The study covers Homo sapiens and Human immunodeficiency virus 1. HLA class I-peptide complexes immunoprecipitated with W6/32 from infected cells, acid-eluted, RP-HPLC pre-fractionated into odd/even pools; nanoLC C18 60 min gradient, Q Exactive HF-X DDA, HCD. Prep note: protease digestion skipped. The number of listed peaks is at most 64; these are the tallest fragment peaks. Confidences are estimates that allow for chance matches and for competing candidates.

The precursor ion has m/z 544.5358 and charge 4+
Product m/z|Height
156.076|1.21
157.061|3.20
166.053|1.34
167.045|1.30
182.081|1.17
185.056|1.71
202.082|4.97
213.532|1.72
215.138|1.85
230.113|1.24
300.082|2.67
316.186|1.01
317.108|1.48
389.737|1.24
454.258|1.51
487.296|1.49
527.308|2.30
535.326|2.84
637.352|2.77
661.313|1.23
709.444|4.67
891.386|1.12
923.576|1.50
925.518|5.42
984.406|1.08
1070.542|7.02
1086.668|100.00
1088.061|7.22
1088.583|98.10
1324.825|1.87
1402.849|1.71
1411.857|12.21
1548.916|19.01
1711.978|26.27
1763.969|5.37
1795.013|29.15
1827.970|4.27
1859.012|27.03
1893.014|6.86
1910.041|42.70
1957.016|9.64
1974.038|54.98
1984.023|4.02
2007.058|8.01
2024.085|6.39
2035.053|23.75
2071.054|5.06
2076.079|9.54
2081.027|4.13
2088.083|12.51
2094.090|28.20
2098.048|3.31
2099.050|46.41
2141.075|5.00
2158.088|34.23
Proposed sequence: SNDM[Oxidation]YHSRALQVVRARKQ
ID confidence: probable, 90%
Matched intensity: 38%
Cleavages seen: 7 of 17
Precursor neutral mass: 2174.114 Da
Peak assignments: 1324.83 -> y11, 1411.86 -> y12, 1548.92 -> y13, 1711.98 -> y14, 1859.01 -> y15, 1974.04 -> y16, 2088.08 -> y17, 202.08 -> b2, 317.11 -> b3, 1795.01 -> y15-CH4SO, 1910.04 -> y16-CH4SO, 1957.02 -> y16-NH3, 2024.09 -> y17-CH4SO, 2071.05 -> y17-NH3, 185.06 -> b2-NH3, 300.08 -> b3-NH3, 1088.06 -> prec^2+